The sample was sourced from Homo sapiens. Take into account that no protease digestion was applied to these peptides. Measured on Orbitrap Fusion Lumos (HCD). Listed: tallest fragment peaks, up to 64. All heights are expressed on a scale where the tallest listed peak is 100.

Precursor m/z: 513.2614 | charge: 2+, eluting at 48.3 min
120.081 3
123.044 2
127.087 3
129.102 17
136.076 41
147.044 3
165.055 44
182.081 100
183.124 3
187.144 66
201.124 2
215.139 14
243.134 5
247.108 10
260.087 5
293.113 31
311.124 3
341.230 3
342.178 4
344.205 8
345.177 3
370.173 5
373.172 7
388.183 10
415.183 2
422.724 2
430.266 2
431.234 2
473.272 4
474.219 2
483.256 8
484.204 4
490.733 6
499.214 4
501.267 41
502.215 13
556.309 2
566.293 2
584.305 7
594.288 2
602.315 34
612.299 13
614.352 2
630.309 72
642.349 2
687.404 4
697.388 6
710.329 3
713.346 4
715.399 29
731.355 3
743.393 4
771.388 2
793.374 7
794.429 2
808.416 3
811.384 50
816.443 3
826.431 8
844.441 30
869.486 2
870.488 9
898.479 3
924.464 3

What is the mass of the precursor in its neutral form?
1024.508 Da; that is (m/z − 1.00728) times 2.

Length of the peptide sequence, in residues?
9 residues.

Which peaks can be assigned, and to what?
182.081: y1; 311.124: y2; 811.384: y7; 924.464: y8; 215.139: b2; 430.266: b4; 602.315: b6; 715.399: b7; 844.441: b8; 422.724: b8 2+; 293.113: y2-H2O; 793.374: y7-H2O; 584.305: b6-H2O; 697.388: b7-H2O; 826.431: b8-H2O; 187.144: a2; 687.404: a7; 816.443: a8; 243.134: int LE; 260.087: int SGD; 373.172: int SGDL; 388.183: int KSGD; 415.183: int GDLE; 136.076: imm Y

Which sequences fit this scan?
TIKSGDLEY
Confidence in the match: 99%

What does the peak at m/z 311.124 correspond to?
m/z 311.124 represents y2, namely the last 2 residues (EY), charge 1+.

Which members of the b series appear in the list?
b2, b4, b6, b7 and b8.